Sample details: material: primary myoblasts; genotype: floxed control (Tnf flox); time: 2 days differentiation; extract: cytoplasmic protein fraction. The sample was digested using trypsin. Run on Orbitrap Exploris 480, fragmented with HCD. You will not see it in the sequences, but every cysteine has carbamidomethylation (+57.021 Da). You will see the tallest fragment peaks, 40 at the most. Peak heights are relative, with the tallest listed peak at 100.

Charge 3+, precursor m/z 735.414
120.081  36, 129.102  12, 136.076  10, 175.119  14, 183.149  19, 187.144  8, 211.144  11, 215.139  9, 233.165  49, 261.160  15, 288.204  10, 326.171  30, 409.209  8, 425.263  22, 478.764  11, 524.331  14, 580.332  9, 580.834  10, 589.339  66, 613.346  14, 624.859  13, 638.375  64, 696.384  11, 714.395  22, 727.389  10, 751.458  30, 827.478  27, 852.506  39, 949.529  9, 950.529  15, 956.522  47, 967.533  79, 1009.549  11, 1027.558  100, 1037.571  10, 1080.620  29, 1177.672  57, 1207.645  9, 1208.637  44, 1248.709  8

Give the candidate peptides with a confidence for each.
- KGQWLTLEAPLDTINVHLR (99%)

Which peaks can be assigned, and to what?
y1	175.119
y2	288.204
y3	425.263
y4	524.331
y5	638.375
y6	751.458
y7	852.506
y8	967.533
y9	1080.620
y10	1177.672
y10²⁺	589.339
y11	1248.709
y11²⁺	624.859
b5	613.346
b6	714.395
b7	827.478
b8	956.522
b8²⁺	478.764
b9	1027.558
b13²⁺	727.389
y8-H2O	949.529
y10-H2O²⁺	580.332
b6-H2O	696.384
b9-H2O	1009.549
internal PL-CO	183.149
internal LT-CO	187.144
internal PL	211.144
internal LT	215.139
internal PLD	326.171
y10-H2O²⁺ iso1	580.834

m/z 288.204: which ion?
m/z 288.204 represents y2, namely the last 2 residues (LR), charge 1+.

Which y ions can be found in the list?
y1, y2, y3, y4, y5, y6, y7, y8, y9, y10 and y11.

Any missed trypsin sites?
The sequence shows 1: after K1.